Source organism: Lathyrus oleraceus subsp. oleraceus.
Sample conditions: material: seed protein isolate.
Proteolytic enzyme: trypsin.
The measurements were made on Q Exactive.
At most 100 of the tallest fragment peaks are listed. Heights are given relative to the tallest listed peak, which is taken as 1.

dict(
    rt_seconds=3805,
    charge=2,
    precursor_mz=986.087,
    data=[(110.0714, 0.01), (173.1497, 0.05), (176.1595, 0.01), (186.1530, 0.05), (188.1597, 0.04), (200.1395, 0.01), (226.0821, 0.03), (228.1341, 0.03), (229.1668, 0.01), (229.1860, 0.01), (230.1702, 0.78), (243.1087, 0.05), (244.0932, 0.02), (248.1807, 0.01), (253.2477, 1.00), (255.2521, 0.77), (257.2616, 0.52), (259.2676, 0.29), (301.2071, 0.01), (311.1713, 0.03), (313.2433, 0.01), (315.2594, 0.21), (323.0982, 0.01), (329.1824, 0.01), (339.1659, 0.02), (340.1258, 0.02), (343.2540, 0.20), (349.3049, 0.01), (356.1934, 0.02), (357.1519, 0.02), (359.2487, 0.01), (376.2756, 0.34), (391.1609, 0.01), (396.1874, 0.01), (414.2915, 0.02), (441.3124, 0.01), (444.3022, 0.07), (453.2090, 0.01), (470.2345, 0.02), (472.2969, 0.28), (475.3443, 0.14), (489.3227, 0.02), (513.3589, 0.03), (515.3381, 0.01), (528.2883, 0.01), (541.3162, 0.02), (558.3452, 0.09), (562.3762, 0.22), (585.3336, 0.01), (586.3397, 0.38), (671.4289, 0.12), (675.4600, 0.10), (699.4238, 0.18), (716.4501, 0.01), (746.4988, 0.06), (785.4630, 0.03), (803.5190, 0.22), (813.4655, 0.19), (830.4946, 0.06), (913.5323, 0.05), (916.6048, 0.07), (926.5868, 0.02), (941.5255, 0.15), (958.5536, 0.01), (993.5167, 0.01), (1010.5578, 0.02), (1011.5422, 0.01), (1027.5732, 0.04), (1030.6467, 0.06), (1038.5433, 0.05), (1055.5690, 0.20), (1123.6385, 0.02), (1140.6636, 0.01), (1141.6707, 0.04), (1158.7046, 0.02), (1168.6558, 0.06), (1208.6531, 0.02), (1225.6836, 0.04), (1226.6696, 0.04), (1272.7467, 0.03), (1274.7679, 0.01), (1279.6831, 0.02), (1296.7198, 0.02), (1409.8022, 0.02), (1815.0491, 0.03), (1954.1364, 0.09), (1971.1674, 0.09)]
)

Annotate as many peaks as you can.
376.2756 [y1+], 475.3443 [y2+], 562.3762 [y3+], 675.4600 [y4+], 746.4988 [y5+], 803.5190 [y6+], 916.6048 [y7+], 1030.6467 [y8+], 1158.7046 [y9+], 1272.7467 [y10+], 343.2540 [b1+], 472.2969 [b2+], 586.3397 [b3+], 699.4238 [b4+], 813.4655 [b5+], 941.5255 [b6+], 1055.5690 [b7+], 1168.6558 [b8+], 1225.6836 [b9+], 1296.7198 [b10+], 1409.8022 [b11+], 359.2487 [y1-NH3+], 1141.6707 [y9-NH3+], 1038.5433 [b7-NH3+], 1208.6531 [b9-NH3+], 1279.6831 [b10-NH3+], 315.2594 [a1+], 444.3022 [a2+], 558.3452 [a3+], 671.4289 [a4+], 913.5323 [a6+], 1027.5732 [a7+], 1140.6636 [a8+], 1971.1674 [precursor+], 200.1395 [internal NL-CO], 226.0821 [internal EN-H2O], 228.1341 [internal NL], 243.1087 [internal NQ], 244.0932 [internal EN], 329.1824 [internal GALS], 356.1934 [internal LNQ], 357.1519 [internal NQN], 470.2345 [internal NLNQ], 230.1702 [cleaved tag]

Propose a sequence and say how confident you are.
{"(+229.16)-IENLNQNIGALSVK(+229.16)": "confident"}

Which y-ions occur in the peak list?
y1, y2, y3, y4, y5, y6, y7, y8, y9 and y10.